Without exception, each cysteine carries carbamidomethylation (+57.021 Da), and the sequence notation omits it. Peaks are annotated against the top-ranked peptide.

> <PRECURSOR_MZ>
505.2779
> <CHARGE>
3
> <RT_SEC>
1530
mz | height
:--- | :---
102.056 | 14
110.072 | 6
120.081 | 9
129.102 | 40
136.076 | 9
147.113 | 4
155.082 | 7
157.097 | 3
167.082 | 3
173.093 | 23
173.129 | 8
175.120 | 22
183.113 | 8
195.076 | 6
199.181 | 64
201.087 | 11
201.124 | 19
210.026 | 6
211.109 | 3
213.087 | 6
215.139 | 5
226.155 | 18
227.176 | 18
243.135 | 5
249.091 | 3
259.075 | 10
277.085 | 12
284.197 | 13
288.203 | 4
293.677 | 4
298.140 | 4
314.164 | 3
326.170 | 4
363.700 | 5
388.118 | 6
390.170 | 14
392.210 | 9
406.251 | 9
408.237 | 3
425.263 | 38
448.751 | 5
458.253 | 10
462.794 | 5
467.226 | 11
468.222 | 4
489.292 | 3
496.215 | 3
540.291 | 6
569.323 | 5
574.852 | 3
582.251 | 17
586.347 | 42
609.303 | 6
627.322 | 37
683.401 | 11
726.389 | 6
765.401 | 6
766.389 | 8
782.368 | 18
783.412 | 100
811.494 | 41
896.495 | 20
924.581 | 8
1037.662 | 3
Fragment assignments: immonium E at 102.056; y1-H2O at 129.102; y1 at 147.113; a2 at 173.093; b2 at 201.087; y4++ at 293.677; M(ox)EI internal at 390.170; y6++ at 406.251; y7++ at 462.794; y3 at 489.292; y4-NH3 at 569.323; y9-H2O++ at 574.852; y4 at 586.347; y6 at 811.494; y7 at 924.581; y8 at 1037.662
Candidate: AEM(ox)EILPKPWRK
Assignment confidence: 99%
Runners-up: none
Molecular formula: C69H112N18O18S; Precursor mass error: -0.3 ppm; Share of listed intensity explained: 27%; Backbone bonds with an ion: 7 of 11; From protein: Dynein axonemal heavy chain 7 (DNAH7, Q8WXX0); Protein positions: 247-258; Neutral mass: 1512.812 Da; Order not fixed by the main ion series: A1-E2, M3-E4, P7-K8, W10-R11
Looks chimeric with: ILGVSDHIR/2 at m/z 505.29, with y1 at 175.120; b2 at 227.176; b3 at 284.197; y2 at 288.203; y3 at 425.263; y4 at 540.291; y5 at 627.322; y6 at 726.389; y7 at 783.412; y8 at 896.495

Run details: The sample derives from Homo sapiens. Recorded for this sample: material: ejaculated spermatozoa. The digesting enzyme was trypsin. Fragmentation mode: HCD.